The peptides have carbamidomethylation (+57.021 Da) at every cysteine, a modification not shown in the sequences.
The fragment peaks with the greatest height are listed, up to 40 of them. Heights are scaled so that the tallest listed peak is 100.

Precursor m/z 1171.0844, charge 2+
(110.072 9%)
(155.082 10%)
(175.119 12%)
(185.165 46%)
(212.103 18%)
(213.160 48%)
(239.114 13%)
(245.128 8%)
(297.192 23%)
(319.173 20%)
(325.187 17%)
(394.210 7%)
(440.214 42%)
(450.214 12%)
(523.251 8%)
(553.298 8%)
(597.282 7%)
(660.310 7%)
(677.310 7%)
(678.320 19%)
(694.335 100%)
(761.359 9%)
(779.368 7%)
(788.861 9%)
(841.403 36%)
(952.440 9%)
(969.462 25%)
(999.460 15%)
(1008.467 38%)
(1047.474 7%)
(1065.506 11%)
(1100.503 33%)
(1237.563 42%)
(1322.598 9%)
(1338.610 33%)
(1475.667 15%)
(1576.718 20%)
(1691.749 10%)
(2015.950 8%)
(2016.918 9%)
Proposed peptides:
1. LVLPGGIDTHTHMQFPFMGSR (99%)
Molecular formula: C105H161N29O28S2
Monoisotopic mass: 2340.1507 Da
Mass error: +1.5 ppm
Explained intensity: 83%
From protein: Dihydropyrimidinase (DPYS, Q14117)
Position in protein: 58-78
Observed mass: 2340.154 Da
Fragment matches:
ion	m/z
y1	175.12
y3	319.17
y4	450.21
y5	597.28
y6	694.34
y7	841.40
y8	969.46
y9	1100.50
y10	1237.56
y11	1338.61
y12	1475.67
y13	1576.72
y13^2+	788.86
y14	1691.75
y18^2+	1008.47
b2	213.16
y2-NH3	245.13
y6-NH3	677.31
y8-NH3	952.44
y18-H2O^2+	999.46
a2	185.17
int. PG	155.08
int. PGG	212.10
int. TH	239.11
int. LPGG	325.19
int. PGGID	440.21
Imm-H	110.07

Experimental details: The sample was taken from Homo sapiens. The digesting enzyme was trypsin. Acquired with HCD fragmentation.